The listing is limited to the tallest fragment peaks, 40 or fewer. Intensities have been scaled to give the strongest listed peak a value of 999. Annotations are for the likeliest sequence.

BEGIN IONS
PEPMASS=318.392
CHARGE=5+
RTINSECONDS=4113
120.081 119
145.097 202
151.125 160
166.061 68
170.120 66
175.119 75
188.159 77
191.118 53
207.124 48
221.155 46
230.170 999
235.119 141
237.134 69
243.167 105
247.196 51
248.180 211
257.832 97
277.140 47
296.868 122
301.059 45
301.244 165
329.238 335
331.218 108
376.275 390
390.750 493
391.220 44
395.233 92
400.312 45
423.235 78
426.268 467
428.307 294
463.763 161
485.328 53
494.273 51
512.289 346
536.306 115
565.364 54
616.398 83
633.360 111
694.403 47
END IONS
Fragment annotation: 376.275 is y1 +K(+229.16) | 536.306 is y2 +C(+57.02) | 633.360 is y3 +P | 395.233 is y4++ +R | 463.763 is y5++ +H | 512.289 is y6++ +P | 329.238 is b1 +(+229.16)-V | 428.307 is b2 +V | 565.364 is b3 +H | 301.244 is a1 | 400.312 is a2 | 391.220 is internal PHR | 230.170 is whole tag
Best hit: (+229.16)-VVHPHRPC(+57.02)K(+229.16) 99%
Elemental formula: C65[13C]8H120N20[15N]2O15S | Calculated mass: 1586.9233 Da | Bonds covered: 8 of 8 | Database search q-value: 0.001 | Protein match: Unconventional myosin-Ic (MYO1C, O00159) | Residues: 16-24

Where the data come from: The sample comes from Homo sapiens. Sample conditions: material: lung tissue; clinical group: never-smoker lung adenocarcinoma without EGFR or ALK alteration; extract: tryptic peptides, high-pH reversed-phase fraction, global proteome; fraction: 14. The protein sample was treated with trypsin for digestion. The fragmentation method was HCD, and the measurements were made on Q Exactive.